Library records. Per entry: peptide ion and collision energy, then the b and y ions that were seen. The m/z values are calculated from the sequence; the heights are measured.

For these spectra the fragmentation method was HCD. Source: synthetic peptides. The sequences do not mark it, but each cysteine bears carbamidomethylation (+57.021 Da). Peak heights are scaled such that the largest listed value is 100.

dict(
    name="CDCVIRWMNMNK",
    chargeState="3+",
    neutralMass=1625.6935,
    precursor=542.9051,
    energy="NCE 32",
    mass_to_charge=[147.113, 261.156, 276.065, 392.196, 402.678, 436.096, 490.234, 495.718, 506.239, 535.164, 546.776, 561.238, 596.310, 618.260, 637.280, 676.325, 733.839, 804.349, 823.359, 979.460, 990.428, 1092.544, 1235.512],
    h=[57, 50, 69, 15, 13, 38, 46, 8, 27, 8, 100, 5, 70, 12, 15, 98, 71, 14, 13, 4, 6, 7, 9],
    label=["y1", "y2", "b2", "y3", "b6(2+)", "b3", "y7(2+)", "b7(2+)", "y4", "b4", "y8(2+)", "b8(2+)", "y9(2+)", "b9(2+)", "y5", "y10(2+)", "y11(2+)", "b6", "y6", "y7", "b7", "y8", "b9"]
)

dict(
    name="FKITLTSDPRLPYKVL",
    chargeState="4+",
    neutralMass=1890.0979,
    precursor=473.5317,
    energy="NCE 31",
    mass_to_charge=[132.102, 231.170, 245.655, 276.171, 302.197, 329.211, 352.721, 359.265, 396.237, 453.750, 490.302, 493.313, 522.329, 550.827, 580.327, 594.343, 603.386, 619.381, 636.869, 644.867, 704.434, 732.465, 872.522, 985.619, 1100.646],
    h=[6, 21, 1, 13, 2, 2, 5, 4, 1, 1, 22, 100, 1, 3, 3, 12, 13, 2, 1, 12, 2, 1, 1, 2, 1],
    label=["y1", "y2", "b4(2+)", "b2", "b5(2+)", "y8(3+)", "b6(2+)", "y3", "b7(2+)", "b8(2+)", "b4", "y8(2+)", "y4", "y9(2+)", "b10(2+)", "y10(2+)", "b5", "y5", "b11(2+)", "y11(2+)", "b6", "y6", "y15(2+)", "y8", "y9"]
)

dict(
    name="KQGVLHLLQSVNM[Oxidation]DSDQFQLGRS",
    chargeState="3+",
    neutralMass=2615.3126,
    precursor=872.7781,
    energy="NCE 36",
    mass_to_charge=[106.050, 257.161, 262.151, 314.182, 319.172, 332.200, 388.742, 413.251, 432.257, 445.285, 526.335, 552.830, 560.315, 602.364, 659.385, 663.394, 707.383, 732.903, 776.478, 835.442, 889.562, 950.469, 1017.620, 1037.501, 1104.652, 1152.528, 1203.721, 1299.563, 1317.764, 1413.606],
    h=[2, 12, 11, 3, 100, 65, 47, 8, 72, 23, 29, 28, 58, 10, 9, 51, 54, 3, 38, 54, 29, 29, 15, 42, 8, 33, 6, 3, 2, 4],
    label=["y1", "b2", "y2", "b3", "y3", "b6(2+)", "b7(2+)", "b4", "y4", "b8(2+)", "b5", "b10(2+)", "y5", "b11(2+)", "b12(2+)", "b6", "y6", "b13(2+)", "b7", "y7", "b8", "y8", "b9", "y9", "b10", "y10", "b11", "y11", "b12", "y12"]
)

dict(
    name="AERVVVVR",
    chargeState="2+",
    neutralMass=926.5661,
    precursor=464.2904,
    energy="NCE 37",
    mass_to_charge=[175.119, 201.087, 274.187, 278.166, 357.188, 364.250, 373.256, 428.772, 456.257, 472.324, 555.325, 571.393, 654.393, 753.462],
    h=[100, 17, 10, 2, 9, 29, 15, 2, 6, 35, 31, 39, 48, 12],
    label=["y1", "b2", "y2", "b5(2+)", "b3", "y6(2+)", "y3", "y7(2+)", "b4", "y4", "b5", "y5", "b6", "b7"]
)